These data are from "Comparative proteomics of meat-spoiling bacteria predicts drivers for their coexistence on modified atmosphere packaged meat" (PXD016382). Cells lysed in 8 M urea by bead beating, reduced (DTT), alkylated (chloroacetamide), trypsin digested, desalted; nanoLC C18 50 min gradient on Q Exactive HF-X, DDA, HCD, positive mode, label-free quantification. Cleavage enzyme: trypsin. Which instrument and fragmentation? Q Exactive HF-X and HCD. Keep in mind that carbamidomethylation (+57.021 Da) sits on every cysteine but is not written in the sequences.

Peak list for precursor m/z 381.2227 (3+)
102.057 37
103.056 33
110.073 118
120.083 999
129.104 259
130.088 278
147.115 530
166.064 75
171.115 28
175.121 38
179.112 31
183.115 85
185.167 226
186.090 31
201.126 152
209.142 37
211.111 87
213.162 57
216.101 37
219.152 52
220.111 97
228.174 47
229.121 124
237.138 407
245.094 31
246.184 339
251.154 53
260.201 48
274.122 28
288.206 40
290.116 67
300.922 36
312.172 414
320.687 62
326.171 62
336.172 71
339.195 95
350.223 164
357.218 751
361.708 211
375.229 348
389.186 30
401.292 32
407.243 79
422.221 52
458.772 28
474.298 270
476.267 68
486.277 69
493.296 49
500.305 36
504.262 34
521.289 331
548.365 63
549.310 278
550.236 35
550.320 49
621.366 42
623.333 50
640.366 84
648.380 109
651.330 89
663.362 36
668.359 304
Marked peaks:
m/z 147.115: y1
m/z 246.184: y2
m/z 375.229: y3
m/z 474.298: y4
m/z 621.366: y5
m/z 237.138: b2
m/z 350.223: b3
m/z 407.243: b4
m/z 521.289: b5
m/z 668.359: b6
m/z 129.104: y1-H2O
m/z 130.088: y1-NH3
m/z 228.174: y2-H2O
m/z 357.218: y3-H2O
m/z 179.112: y3-H2O^2+
m/z 504.262: b5-NH3
m/z 651.330: b6-NH3
m/z 326.171: b6-NH3^2+
m/z 209.142: a2
m/z 493.296: a5
m/z 640.366: a6
m/z 171.115: int(LG)
m/z 201.126: int(VE-CO)
m/z 211.111: int(VE-H2O)
m/z 229.121: int(VE)
m/z 251.154: int(HL)
m/z 422.221: int(HLGN)
m/z 102.057: imm(E)
m/z 110.073: imm(H)
m/z 120.083: imm(F)
Best candidate: VHLGNFVEVK, 0.99
Elemental formula: C53H84N14O14 | Theoretical neutral mass: 1140.6291 Da | Precursor mass error: +15.0 ppm | Bond coverage: 8 of 9 | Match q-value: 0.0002 | Measured neutral mass: 1140.646 Da | Stretches of unproven order: V1-H2